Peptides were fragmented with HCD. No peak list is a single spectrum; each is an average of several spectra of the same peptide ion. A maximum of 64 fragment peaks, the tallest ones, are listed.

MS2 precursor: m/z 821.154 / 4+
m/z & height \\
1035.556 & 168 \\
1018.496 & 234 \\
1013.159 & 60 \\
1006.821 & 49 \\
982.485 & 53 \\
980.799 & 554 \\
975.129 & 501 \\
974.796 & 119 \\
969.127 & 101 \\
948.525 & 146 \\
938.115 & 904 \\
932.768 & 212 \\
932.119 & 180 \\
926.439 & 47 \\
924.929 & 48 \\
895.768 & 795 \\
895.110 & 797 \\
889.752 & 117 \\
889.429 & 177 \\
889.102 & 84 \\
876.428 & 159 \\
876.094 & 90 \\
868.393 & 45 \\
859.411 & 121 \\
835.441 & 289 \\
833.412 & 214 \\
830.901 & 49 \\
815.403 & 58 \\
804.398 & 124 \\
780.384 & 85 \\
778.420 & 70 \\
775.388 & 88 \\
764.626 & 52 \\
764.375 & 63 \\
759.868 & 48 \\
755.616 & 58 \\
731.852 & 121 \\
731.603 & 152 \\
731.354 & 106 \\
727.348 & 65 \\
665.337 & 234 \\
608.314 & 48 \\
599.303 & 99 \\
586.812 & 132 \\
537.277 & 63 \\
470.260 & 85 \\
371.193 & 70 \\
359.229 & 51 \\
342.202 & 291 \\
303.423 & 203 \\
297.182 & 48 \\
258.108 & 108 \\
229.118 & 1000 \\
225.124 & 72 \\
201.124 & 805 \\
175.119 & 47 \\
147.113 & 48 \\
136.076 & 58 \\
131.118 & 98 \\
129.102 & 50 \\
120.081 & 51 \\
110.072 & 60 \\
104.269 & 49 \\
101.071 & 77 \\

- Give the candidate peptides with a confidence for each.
  DLLQEGQSSGFRVFGTGGTGDHSLGLGASAFGR
Probability: 99%
Alternatives: n/a

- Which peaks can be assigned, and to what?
  229.118  b2
938.115  y29^3+
201.124  a2
895.110  y28^3+
980.799  y30^3+
342.202  b3
835.441  y9
1018.496  y31^3+
665.337  y7
833.412  y26^3+
1035.556  y11
876.428  y27^3+ isotope
948.525  y10
586.812  y12^2+
804.398  y25^3+
859.411  y19^2+
258.108  internal-QE
599.303  b5
876.094  y27^3+
775.388  y24^3+
470.260  b4
780.384  y17^2+
101.071  Q immonium
371.193  internal-LQE
778.420  y8
537.277  y5
110.072  H immonium
982.485  y21^2+
120.081  F immonium
830.901  y18^2+
608.314  y6
175.119  y1

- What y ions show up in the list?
  y1, y5, y6, y7, y8, y9, y10, y11, y12, y17, y18, y19, y21, y24, y25, y26, y27, y28, y29, y30 and y31.